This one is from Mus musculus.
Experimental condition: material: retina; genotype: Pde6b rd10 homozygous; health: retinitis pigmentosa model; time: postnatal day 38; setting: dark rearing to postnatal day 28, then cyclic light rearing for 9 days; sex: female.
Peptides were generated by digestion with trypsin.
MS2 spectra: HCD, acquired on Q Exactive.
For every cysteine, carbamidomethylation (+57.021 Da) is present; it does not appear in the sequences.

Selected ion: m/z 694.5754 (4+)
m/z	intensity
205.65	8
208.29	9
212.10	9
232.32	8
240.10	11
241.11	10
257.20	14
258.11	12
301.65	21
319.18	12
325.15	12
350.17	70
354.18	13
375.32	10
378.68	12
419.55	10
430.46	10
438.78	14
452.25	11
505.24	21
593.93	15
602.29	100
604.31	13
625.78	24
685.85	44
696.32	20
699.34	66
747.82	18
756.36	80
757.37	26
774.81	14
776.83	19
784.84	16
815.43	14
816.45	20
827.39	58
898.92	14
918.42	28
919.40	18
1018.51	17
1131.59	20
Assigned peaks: 319.18 y3 +SGR | 505.24 y5 +GE | 602.29 y6 +P | 301.65 y6^2 | 699.34 y7 +P | 350.17 y7^2 | 756.36 y8 +G | 378.68 y8^2 | 827.39 y9 +A | 604.31 y13^2 | 784.84 b17^2 | 747.82 b16-17^2 | 452.25 int(PP[Oxidation]GLA)
Top hit: QGPSGSSGERGPP[Oxidation]GPM[Oxidation]GPP[Oxidation]GLAGPPGESGR
Match confidence: very weak, 15%
Other candidates: QGPSGSSGERGPP[Oxidation]GP[Oxidation]MGPP[Oxidation]GLAGPPGESGR [very weak, 5%]; QGPSGSSGERGP[Oxidation]P[Oxidation]GPMGPP[Oxidation]GLAGPPGESGR [very weak, 5%]; QGP[Oxidation]SGSSGERGPP[Oxidation]GPMGPP[Oxidation]GLAGPPGESGR [very weak, 5%]; something unlisted [moderate, 70%]